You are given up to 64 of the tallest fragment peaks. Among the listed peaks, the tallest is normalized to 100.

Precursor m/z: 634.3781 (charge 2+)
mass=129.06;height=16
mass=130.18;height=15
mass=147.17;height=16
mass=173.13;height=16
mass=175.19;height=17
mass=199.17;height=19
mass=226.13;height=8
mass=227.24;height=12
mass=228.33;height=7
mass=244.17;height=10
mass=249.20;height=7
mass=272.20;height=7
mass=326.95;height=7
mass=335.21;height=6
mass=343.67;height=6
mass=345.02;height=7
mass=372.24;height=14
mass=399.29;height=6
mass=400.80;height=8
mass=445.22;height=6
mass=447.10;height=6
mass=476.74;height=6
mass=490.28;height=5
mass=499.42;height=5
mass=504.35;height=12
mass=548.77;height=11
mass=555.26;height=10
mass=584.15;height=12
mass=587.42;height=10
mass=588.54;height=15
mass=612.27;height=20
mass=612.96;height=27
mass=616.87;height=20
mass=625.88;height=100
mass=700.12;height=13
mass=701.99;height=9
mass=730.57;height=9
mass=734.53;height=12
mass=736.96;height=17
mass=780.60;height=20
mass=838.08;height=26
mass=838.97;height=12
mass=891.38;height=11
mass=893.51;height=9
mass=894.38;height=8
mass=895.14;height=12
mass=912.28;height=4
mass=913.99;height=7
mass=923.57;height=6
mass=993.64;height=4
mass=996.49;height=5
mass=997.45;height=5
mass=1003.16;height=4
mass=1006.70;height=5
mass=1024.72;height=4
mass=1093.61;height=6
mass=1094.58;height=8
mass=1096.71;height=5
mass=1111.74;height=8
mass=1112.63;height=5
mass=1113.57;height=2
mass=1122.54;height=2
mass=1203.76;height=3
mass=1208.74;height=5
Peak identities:
* 175.19 = y1 +R
* 923.57 = y8
* 1024.72 = y9 +T
* 1111.74 = y10 +S
* 244.17 = b2 +RS
* 780.60 = b7
* 893.51 = b8 +L
* 226.13 = b2-H2O
* 227.24 = b2-NH3
* 129.06 = a1
* 1112.63 = y10 13C
Peptide: RSTPPLQLLSR
Conf.: very strong
Modifications: none
Calculated mass: 1266.7408 Da
Precursor mass error: +0.7 ppm
Explained intensity: 16%
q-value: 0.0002
Source protein: Rho guanine nucleotide exchange factor 26 (Arhgef26, D3YYY8)
Residues: 21-31
Measured neutral mass: 1266.742 Da

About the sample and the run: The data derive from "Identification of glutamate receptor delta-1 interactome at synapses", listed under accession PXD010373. The sample was obtained from Mus musculus. The sample: strain: Swiss; material: brain synaptic membrane fraction; time: postnatal day 15; extract: immunoprecipitation, on-bead tryptic digest. Digestion: trypsin. Recorded with HCD fragmentation (instrument: Orbitrap Fusion Lumos). Expect fragment mass errors of up to 0.5 m/z.